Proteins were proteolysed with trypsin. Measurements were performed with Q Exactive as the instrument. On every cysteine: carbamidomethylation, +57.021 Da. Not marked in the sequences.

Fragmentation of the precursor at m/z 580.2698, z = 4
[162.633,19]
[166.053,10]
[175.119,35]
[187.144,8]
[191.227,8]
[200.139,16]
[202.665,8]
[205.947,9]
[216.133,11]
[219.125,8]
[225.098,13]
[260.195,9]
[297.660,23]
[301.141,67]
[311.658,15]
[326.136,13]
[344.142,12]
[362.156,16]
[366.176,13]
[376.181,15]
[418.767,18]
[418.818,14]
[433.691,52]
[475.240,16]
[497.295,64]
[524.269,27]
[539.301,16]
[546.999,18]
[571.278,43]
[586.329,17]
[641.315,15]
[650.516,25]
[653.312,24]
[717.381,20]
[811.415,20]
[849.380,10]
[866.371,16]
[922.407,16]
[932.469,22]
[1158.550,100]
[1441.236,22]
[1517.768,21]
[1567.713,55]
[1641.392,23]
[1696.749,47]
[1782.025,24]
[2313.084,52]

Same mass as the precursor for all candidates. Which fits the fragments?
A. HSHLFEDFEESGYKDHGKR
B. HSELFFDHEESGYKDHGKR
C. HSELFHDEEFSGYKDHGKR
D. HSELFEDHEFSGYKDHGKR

A - HSHLFEDFEESGYKDHGKR.

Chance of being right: 0.99
Interpreted peaks: 175.119 = y1, 225.098 = b2, 297.660 = y5-H2O²⁺, 311.658 = b5²⁺, 344.142 = b3-H2O, 362.156 = b3, 376.181 = b6²⁺, 433.691 = b7²⁺, 475.240 = b4, 497.295 = y4, 524.269 = y9²⁺, 653.312 = y11²⁺, 866.371 = b7, 922.407 = y15²⁺, 1158.550 = y10-H2O, 1567.713 = y13, 1696.749 = y14